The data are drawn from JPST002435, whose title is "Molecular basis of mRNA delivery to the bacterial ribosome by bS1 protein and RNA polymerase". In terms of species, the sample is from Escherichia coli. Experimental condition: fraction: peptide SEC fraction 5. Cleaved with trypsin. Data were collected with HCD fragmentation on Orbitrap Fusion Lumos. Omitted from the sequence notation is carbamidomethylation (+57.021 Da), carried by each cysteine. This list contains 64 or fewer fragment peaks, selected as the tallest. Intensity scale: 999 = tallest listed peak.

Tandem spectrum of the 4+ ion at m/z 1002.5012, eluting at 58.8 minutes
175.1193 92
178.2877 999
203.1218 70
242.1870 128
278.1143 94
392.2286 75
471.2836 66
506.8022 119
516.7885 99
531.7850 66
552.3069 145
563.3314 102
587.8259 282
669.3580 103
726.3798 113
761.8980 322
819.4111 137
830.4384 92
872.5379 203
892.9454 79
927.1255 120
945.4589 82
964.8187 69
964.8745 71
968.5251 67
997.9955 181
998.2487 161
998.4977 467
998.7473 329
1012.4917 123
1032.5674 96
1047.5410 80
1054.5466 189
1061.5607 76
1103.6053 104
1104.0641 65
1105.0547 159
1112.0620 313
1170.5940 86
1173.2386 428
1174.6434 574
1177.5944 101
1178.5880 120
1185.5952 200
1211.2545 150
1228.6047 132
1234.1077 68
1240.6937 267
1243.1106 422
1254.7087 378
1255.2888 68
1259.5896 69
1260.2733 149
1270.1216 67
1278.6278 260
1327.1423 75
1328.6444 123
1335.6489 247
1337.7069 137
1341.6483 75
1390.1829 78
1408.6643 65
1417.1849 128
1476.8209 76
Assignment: AIQLHPLVCAAYNADFDGDQM[+15.9949]AVHVPLTLE[+14.0157]AQLEAR [0.20] or AIQLHPLVCAAYNADFDGDQM[+15.9949]AVHVPLTLEAQLE[+14.0157]AR [0.15]
The fragments leave the site open.
Matched peaks under the best match:
175.1193  y1
830.4384  y7
1254.7087  y11
968.5251  y17++
1054.5466  y19++
1112.0620  y20++
1185.5952  y21++
1243.1106  y22++
1278.6278  y23++
1335.6489  y24++
1417.1849  y25++
563.3314  b5
872.5379  b8
1032.5674  b9
516.7885  b9++
1103.6053  b10
552.3069  b10++
1174.6434  b11
587.8259  b11++
1337.7069  b12
669.3580  b12++
726.3798  b13++
761.8980  b14++
819.4111  b15++
892.9454  b16++
1234.1077  y22-H2O++
1270.1216  y23-NH3++
1327.1423  y24-NH3++
1408.6643  y25-NH3++
997.9955  prec-H2O++++
998.2487  prec-NH3++++
278.1143  int. YN
471.2836  int. LTLE[+14.0157]
998.4977  prec-NH3++++ 13C
998.7473  prec-NH3++++ 13C2